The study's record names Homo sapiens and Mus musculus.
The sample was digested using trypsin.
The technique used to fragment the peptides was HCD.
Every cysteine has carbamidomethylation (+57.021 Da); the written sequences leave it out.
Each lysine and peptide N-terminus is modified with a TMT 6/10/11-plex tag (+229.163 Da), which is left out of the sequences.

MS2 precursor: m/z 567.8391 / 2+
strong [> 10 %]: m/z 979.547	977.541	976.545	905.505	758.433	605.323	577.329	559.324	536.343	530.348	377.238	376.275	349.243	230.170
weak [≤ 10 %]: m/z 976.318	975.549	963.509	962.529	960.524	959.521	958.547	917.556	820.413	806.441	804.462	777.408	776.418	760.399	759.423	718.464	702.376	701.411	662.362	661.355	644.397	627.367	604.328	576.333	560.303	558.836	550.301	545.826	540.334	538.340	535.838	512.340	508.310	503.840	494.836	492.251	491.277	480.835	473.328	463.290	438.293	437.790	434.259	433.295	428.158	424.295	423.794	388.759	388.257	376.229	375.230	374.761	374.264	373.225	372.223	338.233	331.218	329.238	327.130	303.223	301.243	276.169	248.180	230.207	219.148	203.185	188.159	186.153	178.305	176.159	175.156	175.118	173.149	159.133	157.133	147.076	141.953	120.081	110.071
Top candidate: FGGNPGK
P(correct): 0.99
Elemental formula: C46[13C]8H85N11[15N]2O13 | Backbone bonds with an ion: 6 of 6 | Specificity: one end was not made by the enzyme | Order not shown by the fragments: none
Peaks accounted for:
F immonium	120.081
cleaved tag	230.170
a1	349.243
y1	376.275
b1	377.238
y2	433.295
b2	434.259
a3	463.290
b3	491.277
y3-18	512.340
y3	530.348
p-18^2	558.836
p-17^2	559.324
a4	577.329
b4	605.323
y4-17	627.367
y4	644.397
y5	701.411
b5	702.376
y6	758.433